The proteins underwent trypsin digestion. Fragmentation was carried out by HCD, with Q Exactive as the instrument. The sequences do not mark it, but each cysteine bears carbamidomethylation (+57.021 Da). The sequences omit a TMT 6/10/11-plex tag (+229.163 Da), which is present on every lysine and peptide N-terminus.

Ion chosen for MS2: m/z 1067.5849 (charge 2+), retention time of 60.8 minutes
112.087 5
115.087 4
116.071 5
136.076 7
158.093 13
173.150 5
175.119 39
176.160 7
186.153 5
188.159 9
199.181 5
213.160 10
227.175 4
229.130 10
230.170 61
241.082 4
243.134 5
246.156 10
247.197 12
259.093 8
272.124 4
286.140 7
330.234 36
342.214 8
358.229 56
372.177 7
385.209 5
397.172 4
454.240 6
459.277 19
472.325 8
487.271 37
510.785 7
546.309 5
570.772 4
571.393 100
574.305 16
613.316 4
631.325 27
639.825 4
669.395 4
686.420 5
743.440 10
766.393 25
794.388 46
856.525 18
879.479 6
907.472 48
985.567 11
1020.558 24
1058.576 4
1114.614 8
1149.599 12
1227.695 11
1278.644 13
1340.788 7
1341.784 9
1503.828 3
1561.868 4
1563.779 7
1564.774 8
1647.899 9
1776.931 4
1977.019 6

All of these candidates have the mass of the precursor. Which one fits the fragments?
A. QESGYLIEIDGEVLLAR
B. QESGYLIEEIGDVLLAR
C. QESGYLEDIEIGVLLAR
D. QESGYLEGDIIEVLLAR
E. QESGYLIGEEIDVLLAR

B fits best.

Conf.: almost certain
Identified fragments: 112.087 imm R-17; 136.076 imm Y; 158.093 y1-17; 175.119 y1; 199.181 int. LI-28; 213.160 int. VL; 227.175 int. LI; 229.130 y2-17; 230.170 intact tag; 241.082 int. EE-18; 243.134 int. IE; 246.156 y2; 259.093 int. EE; 272.124 int. GDV; 286.140 int. IGD; 330.234 a1; 342.214 y3-17; 358.229 b1; 372.177 int. IEE; 385.209 int. IGDV; 459.277 a2; 472.325 y4; 487.271 b2; 546.309 a3; 571.393 y5; 574.305 b3; 613.316 b4-18; 631.325 b4; 669.395 y6-17; 686.420 y6; 743.440 y7; 766.393 a5; 794.388 b5; 856.525 y8; 879.479 a6; 907.472 b6; 985.567 y9; 1020.558 b7; 1058.576 p-18^2; 1114.614 y10; 1149.599 b8; 1227.695 y11; 1278.644 b9; 1340.788 y12; 1341.784 y12+i; 1563.779 b12; 1564.774 b12+i; 1647.899 y15; 1776.931 y16